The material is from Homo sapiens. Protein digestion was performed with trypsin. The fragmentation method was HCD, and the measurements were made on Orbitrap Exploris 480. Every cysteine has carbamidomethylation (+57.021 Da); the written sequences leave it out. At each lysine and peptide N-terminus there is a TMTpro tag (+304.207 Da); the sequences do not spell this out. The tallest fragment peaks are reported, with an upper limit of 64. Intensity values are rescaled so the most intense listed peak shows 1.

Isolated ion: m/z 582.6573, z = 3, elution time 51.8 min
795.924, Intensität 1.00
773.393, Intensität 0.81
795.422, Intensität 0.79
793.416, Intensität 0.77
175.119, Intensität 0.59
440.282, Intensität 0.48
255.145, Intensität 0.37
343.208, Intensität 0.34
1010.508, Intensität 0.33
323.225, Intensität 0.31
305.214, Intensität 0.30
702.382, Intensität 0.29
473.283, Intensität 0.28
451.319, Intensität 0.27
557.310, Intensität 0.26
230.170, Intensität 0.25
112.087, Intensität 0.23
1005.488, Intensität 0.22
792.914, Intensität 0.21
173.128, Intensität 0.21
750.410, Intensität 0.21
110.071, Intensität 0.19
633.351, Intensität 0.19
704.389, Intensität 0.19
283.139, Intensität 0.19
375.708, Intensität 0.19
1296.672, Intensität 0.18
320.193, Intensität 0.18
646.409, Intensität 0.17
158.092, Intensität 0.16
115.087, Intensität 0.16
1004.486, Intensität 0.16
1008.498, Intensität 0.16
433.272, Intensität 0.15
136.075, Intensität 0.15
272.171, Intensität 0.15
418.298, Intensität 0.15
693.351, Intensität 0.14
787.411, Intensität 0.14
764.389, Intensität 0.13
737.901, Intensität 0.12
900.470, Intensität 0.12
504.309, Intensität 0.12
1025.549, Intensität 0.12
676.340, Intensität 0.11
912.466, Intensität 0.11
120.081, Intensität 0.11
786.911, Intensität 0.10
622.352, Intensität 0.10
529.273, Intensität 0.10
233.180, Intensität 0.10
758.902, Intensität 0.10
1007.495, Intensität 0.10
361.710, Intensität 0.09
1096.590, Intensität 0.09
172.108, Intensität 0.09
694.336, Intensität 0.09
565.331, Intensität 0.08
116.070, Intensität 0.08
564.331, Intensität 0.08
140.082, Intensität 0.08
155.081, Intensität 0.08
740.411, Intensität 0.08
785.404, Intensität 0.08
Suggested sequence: QAEALRPFGEAPR 0.99
Elemental formula: C71[13C]7H125N21[15N]2O22 | Calculated mass: 1744.9545 Da | Error: -2.5 ppm | Backbone bonds with an ion: 10 of 12 | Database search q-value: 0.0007 | Protein's organism: Homo sapiens | Neutral mass: 1744.950 Da | Order taken from the database: L5-R6, G9-E10
Fragment matches: y7 = 773.39, y1 = 175.12, y2-NH3 = 255.15, y3 = 343.21, intact tag = 305.21, b10++ = 702.38, y10++ = 557.31, imm(R-NH3) = 112.09, b3 = 633.35, b4 = 704.39, y12-NH3 = 1296.67, y1-NH3 = 158.09, b1 = 433.27, y2 = 272.17, b11++ = 737.90, b2 = 504.31, y9-NH3 = 1025.55, y6 = 676.34, y8-NH3 = 912.47, imm(F) = 120.08, y5 = 529.27, y10-NH3 = 1096.59, y3++ = 172.11